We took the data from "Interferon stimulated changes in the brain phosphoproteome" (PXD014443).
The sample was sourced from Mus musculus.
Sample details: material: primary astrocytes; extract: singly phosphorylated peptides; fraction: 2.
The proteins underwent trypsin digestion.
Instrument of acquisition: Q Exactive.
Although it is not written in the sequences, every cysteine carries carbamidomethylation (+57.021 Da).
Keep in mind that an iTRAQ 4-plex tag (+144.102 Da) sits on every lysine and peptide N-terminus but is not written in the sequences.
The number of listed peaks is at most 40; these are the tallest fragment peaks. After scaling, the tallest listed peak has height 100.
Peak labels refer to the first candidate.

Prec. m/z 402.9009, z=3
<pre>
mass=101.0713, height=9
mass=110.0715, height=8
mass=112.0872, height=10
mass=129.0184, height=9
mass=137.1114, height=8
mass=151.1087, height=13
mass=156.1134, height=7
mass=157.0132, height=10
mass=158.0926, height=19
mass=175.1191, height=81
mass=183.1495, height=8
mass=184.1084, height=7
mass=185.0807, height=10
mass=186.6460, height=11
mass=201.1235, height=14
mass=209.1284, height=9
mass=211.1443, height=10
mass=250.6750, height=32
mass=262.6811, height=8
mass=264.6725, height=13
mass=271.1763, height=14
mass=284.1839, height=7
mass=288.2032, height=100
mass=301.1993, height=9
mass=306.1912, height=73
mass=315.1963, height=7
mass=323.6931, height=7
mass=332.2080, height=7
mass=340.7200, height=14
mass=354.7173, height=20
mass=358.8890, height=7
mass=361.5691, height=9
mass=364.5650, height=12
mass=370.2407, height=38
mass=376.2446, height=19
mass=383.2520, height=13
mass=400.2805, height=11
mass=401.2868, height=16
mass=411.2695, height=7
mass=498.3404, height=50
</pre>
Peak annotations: 175.12 = y1 +R | 288.20 = y2 +L | 401.29 = y3 +L | 498.34 = y4 +P | 151.11 = b1²⁺ +R | 400.28 = b2 +V | 264.67 = b3²⁺ +Q | 158.09 = y1-NH3 | 271.18 = y2-NH3 | 383.25 = b2-NH3 | 306.19 = b4-H3PO4²⁺ | 354.72 = b5-H3PO4²⁺ | 370.24 = precursor-H3PO4³⁺ | 183.15 = PL-CO internal | 211.14 = PL internal | 101.07 = immonium Q | 112.09 = immonium R-NH3
Proposed peptide: RVQT[Phospho]PLLR - very strong, 99%
Mods: phosphorylation on T4
Formula: C47[13C]3H92N16[15N]O15P
Calculated mass: 1205.6767 Da
Precursor error: +3.4 ppm
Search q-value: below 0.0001
Protein: Septin-9 (Septin9, Q80UG5)
Residues: 46-53
Taxon: Mus musculus
Precursor neutral mass: 1205.681 Da
Residues whose order the peaks leave open: none